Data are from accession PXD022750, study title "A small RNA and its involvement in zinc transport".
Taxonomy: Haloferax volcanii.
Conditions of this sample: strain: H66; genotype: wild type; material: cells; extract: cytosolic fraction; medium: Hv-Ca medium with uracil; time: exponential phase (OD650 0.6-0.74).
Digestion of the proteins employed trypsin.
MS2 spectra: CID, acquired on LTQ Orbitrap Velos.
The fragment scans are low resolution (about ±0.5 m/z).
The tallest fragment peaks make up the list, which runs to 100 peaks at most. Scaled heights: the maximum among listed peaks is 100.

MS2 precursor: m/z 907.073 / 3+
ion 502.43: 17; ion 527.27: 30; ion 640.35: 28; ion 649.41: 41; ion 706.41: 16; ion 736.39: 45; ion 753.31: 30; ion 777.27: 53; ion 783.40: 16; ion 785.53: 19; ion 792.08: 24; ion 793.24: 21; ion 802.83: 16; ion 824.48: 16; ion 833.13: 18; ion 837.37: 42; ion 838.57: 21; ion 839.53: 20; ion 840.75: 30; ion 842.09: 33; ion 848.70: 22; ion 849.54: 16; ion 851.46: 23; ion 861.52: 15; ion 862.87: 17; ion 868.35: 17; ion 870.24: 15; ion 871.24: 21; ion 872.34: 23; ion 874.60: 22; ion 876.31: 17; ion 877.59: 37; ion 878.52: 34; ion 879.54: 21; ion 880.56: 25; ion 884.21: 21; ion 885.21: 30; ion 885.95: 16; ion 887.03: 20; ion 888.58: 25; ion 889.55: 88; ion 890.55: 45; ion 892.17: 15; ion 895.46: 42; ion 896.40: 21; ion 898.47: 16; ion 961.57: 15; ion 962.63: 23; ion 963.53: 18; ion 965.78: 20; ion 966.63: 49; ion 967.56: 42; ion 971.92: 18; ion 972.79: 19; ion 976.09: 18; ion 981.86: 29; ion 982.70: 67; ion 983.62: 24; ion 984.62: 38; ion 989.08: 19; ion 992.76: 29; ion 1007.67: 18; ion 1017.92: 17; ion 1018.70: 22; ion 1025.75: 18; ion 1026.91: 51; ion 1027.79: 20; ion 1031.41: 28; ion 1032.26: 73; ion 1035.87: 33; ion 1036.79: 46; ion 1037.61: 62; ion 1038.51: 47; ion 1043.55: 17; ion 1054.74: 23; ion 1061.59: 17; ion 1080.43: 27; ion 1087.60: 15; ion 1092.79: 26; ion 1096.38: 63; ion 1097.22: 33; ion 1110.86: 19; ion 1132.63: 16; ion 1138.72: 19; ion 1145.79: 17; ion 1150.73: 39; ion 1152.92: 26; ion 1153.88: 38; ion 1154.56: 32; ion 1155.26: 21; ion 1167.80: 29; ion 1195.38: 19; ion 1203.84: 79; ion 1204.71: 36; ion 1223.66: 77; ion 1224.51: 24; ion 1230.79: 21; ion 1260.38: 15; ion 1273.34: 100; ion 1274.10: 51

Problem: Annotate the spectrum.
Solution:
- 502.43: y4
- 649.41: y5 or b6
- 706.41: b7
- 736.39: y6
- 777.27: b8
- 785.53: b15²⁺
- 837.37: y7
- 838.57: y7 13C
- 842.09: b16²⁺
- 871.24: y15²⁺
- 877.59: b17²⁺
- 966.63: y8
- 992.76: b19²⁺
- 1007.67: y18²⁺
- 1035.87: y19²⁺ or b20²⁺
- 1037.61: y9
- 1038.51: y9 13C
- 1092.79: y20²⁺
- 1150.73: y10
- 1223.66: b23²⁺
- 1273.34: b24²⁺

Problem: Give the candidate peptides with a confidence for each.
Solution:
#1 DAYADLGATTQEAM[+15.9949]DIAETSM[+15.9949]DIVR (0.99)

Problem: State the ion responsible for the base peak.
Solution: m/z 1273.34: b24²⁺, the first 24 residues (DAYADLGATTQEAMDIAETSMDIV), charge 2+.

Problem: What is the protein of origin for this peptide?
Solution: Precorrin-8X methylmutase (JK351_02980, A0A8T5CIH3), residues 5 to 29; it is shared, with other genes numbering 2.

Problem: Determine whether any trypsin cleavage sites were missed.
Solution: Zero.

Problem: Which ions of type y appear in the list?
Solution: y4, y6, y7, y8, y9, y10, y15, y18 and y20.